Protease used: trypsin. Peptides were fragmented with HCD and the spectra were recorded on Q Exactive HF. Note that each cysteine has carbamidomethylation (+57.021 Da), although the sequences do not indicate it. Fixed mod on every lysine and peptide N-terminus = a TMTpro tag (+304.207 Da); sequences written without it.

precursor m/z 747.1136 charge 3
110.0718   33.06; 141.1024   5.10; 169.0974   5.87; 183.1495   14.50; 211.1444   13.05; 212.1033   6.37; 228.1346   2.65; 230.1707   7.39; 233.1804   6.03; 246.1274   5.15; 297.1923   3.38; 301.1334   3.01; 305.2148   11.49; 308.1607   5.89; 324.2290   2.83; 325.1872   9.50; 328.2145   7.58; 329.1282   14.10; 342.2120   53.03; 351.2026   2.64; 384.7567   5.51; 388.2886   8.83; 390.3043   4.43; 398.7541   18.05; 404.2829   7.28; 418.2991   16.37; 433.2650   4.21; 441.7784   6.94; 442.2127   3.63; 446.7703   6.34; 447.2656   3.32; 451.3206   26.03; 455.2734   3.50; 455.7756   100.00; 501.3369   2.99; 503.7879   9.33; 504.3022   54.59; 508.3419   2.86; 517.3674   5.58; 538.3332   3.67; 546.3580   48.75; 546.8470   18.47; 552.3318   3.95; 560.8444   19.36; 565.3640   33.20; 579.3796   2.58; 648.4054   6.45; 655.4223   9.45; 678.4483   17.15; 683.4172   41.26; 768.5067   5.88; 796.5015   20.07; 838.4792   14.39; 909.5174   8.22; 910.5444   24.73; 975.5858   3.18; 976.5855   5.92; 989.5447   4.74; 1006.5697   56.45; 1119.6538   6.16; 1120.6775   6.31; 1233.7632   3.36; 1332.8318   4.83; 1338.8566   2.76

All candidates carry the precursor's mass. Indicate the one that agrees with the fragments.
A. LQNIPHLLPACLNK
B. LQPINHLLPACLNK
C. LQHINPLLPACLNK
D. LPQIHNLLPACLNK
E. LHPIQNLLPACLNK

LQHINPLLPACLNK, listed as C.

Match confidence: 0.99
Assignments: y1 451.3206, y2 565.3640, y3 678.4483, y4 838.4792, y5 909.5174, y6 1006.5697, y6^2 503.7879, y7 1119.6538, b1 418.2991, b2 546.3580, b3 683.4172, b3^2 342.2120, b4 796.5015, b4^2 398.7541, b5 910.5444, b5^2 455.7756, b6^2 504.3022, b7 1120.6775, b7^2 560.8444, b8 1233.7632, y6-17 989.5447, b5-18^2 446.7703, b5-17^2 447.2656, b7-17^2 552.3318, a1 390.3043, a3 655.4223, a4 768.5067, int. PA-28 141.1024, int. PA 169.0974, int. PL-28 183.1495, int. PL 211.1444, int. NP 212.1033, int. IN 228.1346, int. PLL 324.2290, int. INP 325.1872, int. PAC 329.1282, int. LPAC 442.2127, imm. H 110.0718, cleaved tag 305.2148